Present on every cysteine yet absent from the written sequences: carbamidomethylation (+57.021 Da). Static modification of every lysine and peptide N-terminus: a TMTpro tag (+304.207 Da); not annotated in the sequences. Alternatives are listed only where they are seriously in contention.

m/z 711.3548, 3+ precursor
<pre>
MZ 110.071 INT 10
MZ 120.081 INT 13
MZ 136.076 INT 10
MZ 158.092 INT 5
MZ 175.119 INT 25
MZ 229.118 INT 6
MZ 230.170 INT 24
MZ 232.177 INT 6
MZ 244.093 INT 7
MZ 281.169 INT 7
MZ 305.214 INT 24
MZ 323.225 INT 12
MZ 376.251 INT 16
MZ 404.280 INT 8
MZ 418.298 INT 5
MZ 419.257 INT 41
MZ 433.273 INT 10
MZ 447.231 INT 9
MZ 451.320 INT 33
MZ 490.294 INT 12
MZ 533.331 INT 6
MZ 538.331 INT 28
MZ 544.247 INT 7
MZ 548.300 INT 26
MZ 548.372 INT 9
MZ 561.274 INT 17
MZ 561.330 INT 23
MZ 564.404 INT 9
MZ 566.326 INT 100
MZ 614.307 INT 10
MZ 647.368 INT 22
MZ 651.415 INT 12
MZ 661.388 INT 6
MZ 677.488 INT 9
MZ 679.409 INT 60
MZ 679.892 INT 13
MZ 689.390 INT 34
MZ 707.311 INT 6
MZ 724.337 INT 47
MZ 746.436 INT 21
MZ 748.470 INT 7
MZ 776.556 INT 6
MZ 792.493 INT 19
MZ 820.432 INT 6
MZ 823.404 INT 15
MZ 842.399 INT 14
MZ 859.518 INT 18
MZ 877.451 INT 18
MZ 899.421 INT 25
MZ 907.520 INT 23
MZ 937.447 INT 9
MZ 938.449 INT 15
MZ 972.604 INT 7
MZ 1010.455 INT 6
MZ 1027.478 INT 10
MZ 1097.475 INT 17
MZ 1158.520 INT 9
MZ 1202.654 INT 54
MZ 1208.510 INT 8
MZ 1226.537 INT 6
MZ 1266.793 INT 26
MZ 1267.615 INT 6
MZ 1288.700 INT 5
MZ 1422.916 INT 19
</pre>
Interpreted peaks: F immonium (120.081); Y immonium (136.076); y1-NH3 (158.092); y1 (175.119); internal-LD (229.118); internal-DQ (244.093); cleaved tag (305.214); b1 (419.257); y4 (447.231); a2 (538.331); y5-NH3 (544.247); y5 (561.274); b2 (566.326); a3 (651.415); b3 (679.409); y6-NH3 (707.311); y6 (724.337); b4 (792.493); y7 (823.404); b5 (907.520); y8 (937.447); y9 (1097.475); y10-NH3 (1208.510)
Peptide: NFILDQCNVYNSGQR [0.99]
Modifications: only the fixed ones
Formula: C85[13C]7H143N25[15N]2O29S
Error: -0.7 ppm
Bond coverage: 12 of 14
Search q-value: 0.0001
Protein match: Heterogeneous nuclear ribonucleoprotein U-like protein 2 (Hnrnpul2, Q00PI9)
Residues: 530-544
Organism: Mus musculus
Measured neutral mass: 2131.043 Da
Probably co-isolated: AGGAQMGVMQGPMGPMGPR (3+, m/z 712.02): b2 (433.273); b3 (490.294); b4 (561.330); y6 (614.307); b5 (689.390); b6 (820.432); y8 (842.399); b7 (877.451); y9 (899.421); y10 (1027.478); y11 (1158.520)

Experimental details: The sample under study is from Mus musculus. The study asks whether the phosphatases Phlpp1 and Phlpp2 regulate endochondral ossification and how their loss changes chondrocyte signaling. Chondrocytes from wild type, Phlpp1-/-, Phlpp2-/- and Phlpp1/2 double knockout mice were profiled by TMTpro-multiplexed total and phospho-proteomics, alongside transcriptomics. The protease used was trypsin. The mass spectrometer used for acquisition was Orbitrap Fusion Lumos.